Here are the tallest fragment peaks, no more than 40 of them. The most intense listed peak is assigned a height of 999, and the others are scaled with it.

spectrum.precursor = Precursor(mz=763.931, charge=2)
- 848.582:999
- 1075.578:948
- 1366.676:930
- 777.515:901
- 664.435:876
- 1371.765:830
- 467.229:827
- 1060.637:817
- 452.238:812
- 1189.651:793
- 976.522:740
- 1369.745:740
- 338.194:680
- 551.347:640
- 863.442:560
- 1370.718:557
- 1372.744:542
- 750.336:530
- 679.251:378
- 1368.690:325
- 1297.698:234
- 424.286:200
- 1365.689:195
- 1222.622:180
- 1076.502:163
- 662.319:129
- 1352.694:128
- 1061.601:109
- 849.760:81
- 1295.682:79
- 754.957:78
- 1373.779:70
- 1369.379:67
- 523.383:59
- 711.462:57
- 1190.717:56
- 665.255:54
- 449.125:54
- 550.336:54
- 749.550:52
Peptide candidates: {"[TMTpro]-FVLIAPDEYR": "very high"}
Mods: a TMTpro tag on the N-terminus; Calculated monoisotopic mass: 1525.8465 Da; Intensity explained: 58%
Peak identities: b5 848.58 | y9 1075.58 | b4 777.52 | b3 664.44 | y3 467.23 | b7 1060.64 | b8 1189.65 | y8 976.52 | y2 338.19 | b2 551.35 | y7 863.44 | y6 750.34 | a1 424.29 | b9 1352.69

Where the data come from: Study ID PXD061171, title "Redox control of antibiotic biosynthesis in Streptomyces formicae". The sample was obtained from Streptomyces formicae. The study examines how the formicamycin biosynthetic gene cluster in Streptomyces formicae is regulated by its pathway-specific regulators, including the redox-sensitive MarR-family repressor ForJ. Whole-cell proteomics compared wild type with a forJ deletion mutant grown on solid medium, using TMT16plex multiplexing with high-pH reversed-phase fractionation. Sample details: material: whole-cell biomass; medium: SFM agar; time: 5 days growth. Cleaved with trypsin. Fragmentation: CID; instrument: Orbitrap Eclipse.